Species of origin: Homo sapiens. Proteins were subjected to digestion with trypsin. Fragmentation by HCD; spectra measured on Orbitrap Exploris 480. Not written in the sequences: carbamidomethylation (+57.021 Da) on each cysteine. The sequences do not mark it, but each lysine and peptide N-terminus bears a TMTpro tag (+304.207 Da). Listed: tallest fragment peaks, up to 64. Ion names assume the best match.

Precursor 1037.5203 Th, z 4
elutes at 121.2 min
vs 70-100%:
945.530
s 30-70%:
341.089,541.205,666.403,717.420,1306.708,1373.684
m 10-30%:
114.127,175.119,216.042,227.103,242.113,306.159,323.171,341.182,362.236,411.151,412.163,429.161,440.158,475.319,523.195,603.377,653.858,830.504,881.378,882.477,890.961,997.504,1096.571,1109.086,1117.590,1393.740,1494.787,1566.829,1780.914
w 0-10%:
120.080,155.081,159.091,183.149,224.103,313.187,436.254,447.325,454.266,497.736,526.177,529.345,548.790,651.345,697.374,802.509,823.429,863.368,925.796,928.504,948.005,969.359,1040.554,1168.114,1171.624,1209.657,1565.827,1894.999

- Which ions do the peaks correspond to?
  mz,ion
945.53,b6
1306.71,y11
666.40,y5
541.21,int. PY[+79.9663]VT
717.42,b4
341.09,int. PY[+79.9663]
1373.68,b10
440.16,int. PY[+79.9663]V
830.50,b5
882.48,y7
1117.59,y22++
603.38,b3
653.86,y11++
1096.57,y9
475.32,b2
1393.74,y12
997.50,y8
429.16,int. DPES
1494.79,y13
242.11,int. PGS
175.12,y1
1780.91,y17
341.18,int. PGSV
1109.09,y22-NH3++
890.96,y17++
227.10,int. PE
1566.83,y14 isotope
362.24,b1
216.04,Imm-Y(ph)
697.37,y12++
1565.83,y14
1171.62,b8
548.79,y9++
529.35,y4
447.33,a2
1209.66,y10
1040.55,y20++
454.27,int. PGSVL
802.51,a5
224.10,int. PGS-H2O
155.08,int. PG
928.50,b6-NH3
1168.11,y23++

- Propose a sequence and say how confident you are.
  GIQNIDPESDPY[+79.9663]VTPGSVLGGTATSPIVDTDHQLLR
Reliability: 85%
Close rivals: GIQNIDPESDPYVT[+79.9663]PGSVLGGTATSPIVDTDHQLLR (10%)

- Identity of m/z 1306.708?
  Identity of m/z 1306.708: y11 - the last 11 residues (PIVDTDHQLLR), charge 1+.

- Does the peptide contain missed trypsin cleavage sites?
  Count: 0.

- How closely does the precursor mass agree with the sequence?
  Referenced to the computed m/z of 1037.5193, the error is +0.9 ppm.

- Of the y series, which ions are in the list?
  y1, y4, y5, y7, y8, y9, y10, y11, y12, y13, y14, y17, y20, y22 and y23.